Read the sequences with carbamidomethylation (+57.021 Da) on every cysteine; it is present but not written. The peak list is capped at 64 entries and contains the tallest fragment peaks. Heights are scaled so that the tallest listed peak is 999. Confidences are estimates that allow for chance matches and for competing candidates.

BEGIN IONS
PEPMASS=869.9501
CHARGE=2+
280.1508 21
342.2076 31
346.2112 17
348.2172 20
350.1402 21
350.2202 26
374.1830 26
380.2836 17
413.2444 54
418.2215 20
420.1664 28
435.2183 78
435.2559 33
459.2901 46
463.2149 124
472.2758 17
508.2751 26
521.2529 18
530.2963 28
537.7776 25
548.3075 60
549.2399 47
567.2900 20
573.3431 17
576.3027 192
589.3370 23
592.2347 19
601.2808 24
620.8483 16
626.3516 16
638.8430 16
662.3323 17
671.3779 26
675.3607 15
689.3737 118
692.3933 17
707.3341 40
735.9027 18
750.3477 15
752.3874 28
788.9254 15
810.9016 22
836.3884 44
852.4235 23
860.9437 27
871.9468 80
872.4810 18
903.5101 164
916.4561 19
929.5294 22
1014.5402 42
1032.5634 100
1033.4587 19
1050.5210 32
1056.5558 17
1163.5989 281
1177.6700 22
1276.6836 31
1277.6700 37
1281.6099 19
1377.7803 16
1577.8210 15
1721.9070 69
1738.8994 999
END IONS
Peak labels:
- 346.2112: y3 +QAK
- 459.2901: y4 +L
- 689.3737: y6 +ET
- 903.5101: y7 +K[hydroxyisobutyryl]
- 1032.5634: y8 +E
- 1163.5989: y9 +M
- 1276.6836: y10 +L
- 638.8430: y10(2+)
- 350.1402: b3 +YAD
- 463.2149: b4 +L
- 576.3027: b5 +L
- 707.3341: b6 +M
- 836.3884: b7 +E
- 1050.5210: b8 +K[hydroxyisobutyryl]
- 671.3779: y6-H2O
- 1014.5402: y8-H2O
- 508.2751: y8-NH3(2+)
- 752.3874: b12-H2O(2+)
- 548.3075: a5
- 860.9437: prec-H2O(2+)
- 1738.8994: prec
Candidate sequences:
1. YADLLMEK[hydroxyisobutyryl]ETLQAK - probable, 90%
Modifications: hydroxyisobutyrylation on K8
Theoretical neutral mass: 1737.8859 Da
Explained intensity: 69%
Cleavages seen: 8 of 13
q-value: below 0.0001

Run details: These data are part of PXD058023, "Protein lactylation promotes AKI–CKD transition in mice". The sample was sourced from Mus musculus. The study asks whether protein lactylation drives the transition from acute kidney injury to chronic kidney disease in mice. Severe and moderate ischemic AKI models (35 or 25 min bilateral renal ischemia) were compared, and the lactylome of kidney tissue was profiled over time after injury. Experimental condition: material: kidney. The sample was digested using trypsin. Which instrument? timsTOF Pro. Where isotope peaks gave a fragment's charge, it was converted to its singly charged m/z.